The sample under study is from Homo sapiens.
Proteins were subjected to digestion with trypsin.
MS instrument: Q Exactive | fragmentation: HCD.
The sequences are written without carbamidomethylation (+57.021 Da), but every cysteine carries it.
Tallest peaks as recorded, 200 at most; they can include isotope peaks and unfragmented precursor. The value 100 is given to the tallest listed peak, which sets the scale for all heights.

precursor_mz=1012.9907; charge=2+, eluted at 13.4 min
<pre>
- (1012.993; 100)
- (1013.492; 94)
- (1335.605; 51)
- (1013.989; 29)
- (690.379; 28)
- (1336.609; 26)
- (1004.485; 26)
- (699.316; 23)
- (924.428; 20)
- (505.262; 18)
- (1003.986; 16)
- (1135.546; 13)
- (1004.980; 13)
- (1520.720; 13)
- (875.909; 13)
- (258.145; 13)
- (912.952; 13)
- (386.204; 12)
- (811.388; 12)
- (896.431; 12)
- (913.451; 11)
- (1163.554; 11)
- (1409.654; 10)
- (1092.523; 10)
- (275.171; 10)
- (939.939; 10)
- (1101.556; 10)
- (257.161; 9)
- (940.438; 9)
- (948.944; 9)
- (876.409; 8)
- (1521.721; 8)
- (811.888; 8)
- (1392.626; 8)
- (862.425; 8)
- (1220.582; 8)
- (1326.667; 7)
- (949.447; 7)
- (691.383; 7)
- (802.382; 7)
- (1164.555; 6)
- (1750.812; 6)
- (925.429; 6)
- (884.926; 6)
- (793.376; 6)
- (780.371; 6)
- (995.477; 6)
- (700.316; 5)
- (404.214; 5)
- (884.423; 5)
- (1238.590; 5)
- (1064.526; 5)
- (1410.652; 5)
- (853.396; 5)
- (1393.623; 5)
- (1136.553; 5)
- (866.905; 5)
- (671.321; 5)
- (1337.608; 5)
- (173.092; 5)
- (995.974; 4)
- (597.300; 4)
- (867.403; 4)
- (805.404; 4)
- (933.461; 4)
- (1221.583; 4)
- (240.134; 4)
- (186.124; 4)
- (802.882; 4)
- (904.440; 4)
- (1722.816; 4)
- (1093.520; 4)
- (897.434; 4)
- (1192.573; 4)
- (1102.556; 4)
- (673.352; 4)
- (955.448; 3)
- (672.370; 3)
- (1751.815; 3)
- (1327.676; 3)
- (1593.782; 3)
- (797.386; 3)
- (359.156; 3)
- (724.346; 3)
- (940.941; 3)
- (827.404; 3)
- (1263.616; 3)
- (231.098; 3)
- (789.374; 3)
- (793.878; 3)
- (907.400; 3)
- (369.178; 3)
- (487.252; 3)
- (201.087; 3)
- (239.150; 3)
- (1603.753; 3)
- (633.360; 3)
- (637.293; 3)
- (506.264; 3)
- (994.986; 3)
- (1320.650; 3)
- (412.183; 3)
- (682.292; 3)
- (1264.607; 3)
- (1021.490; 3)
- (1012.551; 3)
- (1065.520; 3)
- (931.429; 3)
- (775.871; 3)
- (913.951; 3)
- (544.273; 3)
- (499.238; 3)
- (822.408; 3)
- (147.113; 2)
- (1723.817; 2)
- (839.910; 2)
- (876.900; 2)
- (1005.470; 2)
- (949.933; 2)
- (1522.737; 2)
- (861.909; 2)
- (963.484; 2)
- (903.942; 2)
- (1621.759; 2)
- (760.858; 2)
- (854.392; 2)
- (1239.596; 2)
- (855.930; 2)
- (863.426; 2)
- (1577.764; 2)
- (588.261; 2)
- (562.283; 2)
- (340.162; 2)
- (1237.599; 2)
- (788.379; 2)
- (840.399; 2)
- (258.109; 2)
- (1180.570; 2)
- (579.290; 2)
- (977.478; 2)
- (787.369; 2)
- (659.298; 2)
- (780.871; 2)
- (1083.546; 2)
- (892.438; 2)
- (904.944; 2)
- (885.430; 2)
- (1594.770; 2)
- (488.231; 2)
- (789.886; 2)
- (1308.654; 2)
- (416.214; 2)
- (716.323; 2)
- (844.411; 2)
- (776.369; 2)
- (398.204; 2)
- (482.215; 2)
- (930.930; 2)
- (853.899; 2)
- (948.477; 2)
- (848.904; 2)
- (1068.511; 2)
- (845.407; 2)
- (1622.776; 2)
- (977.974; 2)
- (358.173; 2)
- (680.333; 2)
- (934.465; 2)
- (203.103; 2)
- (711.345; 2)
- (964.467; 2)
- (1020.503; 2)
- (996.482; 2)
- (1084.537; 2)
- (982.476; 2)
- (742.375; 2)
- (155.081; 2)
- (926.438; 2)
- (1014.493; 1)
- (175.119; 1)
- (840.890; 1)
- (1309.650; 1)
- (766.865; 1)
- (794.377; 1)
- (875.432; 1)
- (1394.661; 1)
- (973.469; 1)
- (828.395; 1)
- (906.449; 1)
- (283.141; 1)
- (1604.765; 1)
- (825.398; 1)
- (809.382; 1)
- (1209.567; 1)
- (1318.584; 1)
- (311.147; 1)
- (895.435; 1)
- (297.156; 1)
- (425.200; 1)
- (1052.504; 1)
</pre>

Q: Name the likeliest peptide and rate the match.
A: AEGGGGGGRPGAPAAGDGKTEQK (confidence 99%)

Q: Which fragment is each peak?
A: y1 (147.113), y2 (275.171), y3 (404.214), y4 (505.262), y5 (633.360), y6 (690.379), y7 (805.404), y8 (862.425), y9 (933.461), y11 (1101.556), y14 (1326.667), y19++ (855.930), y21++ (912.952), y22++ (977.478), b2 (201.087), b3 (258.109), b9 (699.316), b11 (853.396), b12 (924.428), b13 (1021.490), b14 (1092.523), b15 (1163.554), b16 (1220.582), b17 (1335.605), b18 (1392.626), b19 (1520.720), b19++ (760.858), b20 (1621.759), b20++ (811.388), b21 (1750.812), b21++ (875.909), b22++ (939.939), y2-H2O (257.161), y2-NH3 (258.145), y3-H2O (386.204), y4-H2O (487.252), y4-NH3 (488.231), y6-H2O (672.370), y6-NH3 (673.352), y7-NH3 (788.379), y8-H2O (844.411), y11-H2O (1083.546), y14-H2O (1308.654), y20-H2O++ (875.432), y21-H2O++ (903.942), y21-NH3++ (904.440), b9-NH3 (682.292), b12-NH3 (907.400), b17-NH3 (1318.584), b17-H2O++ (659.298), b20-H2O (1603.753), b20-H2O++ (802.382), b21-H2O++ (866.905), b22-H2O++ (930.930), b22-NH3++ (931.429), a2 (173.092), a9 (671.321), a11 (825.398), a12 (896.431), a14 (1064.526), a20 (1593.782), a21 (1722.816), p-H2O++ (1003.986), p++ (1012.993), int PG (155.081), int GK (186.124), int TE-CO (203.103), int TE (231.098), int APA (240.134), int GAPA (297.156), int GDGK (358.173), int TEQ (359.156), int PAAGD (412.183), int GKTE (416.214), y4 isotope (506.264), y6 isotope (691.383), b9 isotope (700.316), b20-H2O++ isotope (802.882), b20++ isotope (811.888), b11 isotope (854.392), y8 isotope (863.426), b21-H2O++ isotope (867.403), b21++ isotope (876.409), a12 isotope (897.434), y21-NH3++ isotope (904.944), y21++ isotope (913.451), y21++ 2nd isotope (913.951), b12 isotope (925.429), b12 2nd isotope (926.438), y9 isotope (934.465), b22++ isotope (940.438), b22++ 2nd isotope (940.941), y22++ isotope (977.974), p-H2O++ isotope (1004.485), p-H2O++ 2nd isotope (1004.980), p++ isotope (1013.492), p++ 2nd isotope (1013.989), p++ 3rd isotope (1014.493), a14 isotope (1065.520), b14 isotope (1093.520), y11 isotope (1102.556), b15 isotope (1164.555), b16 isotope (1221.583), y14-H2O isotope (1309.650), y14 isotope (1327.676), b17 isotope (1336.609), b17 2nd isotope (1337.608), b18 isotope (1393.623), b19 isotope (1521.721), b19 2nd isotope (1522.737), b20-H2O isotope (1604.765), b20 isotope (1622.776), a21 isotope (1723.817), b21 isotope (1751.815)

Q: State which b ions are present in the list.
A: b2, b3, b9, b11, b12, b13, b14, b15, b16, b17, b18, b19, b20, b21 and b22.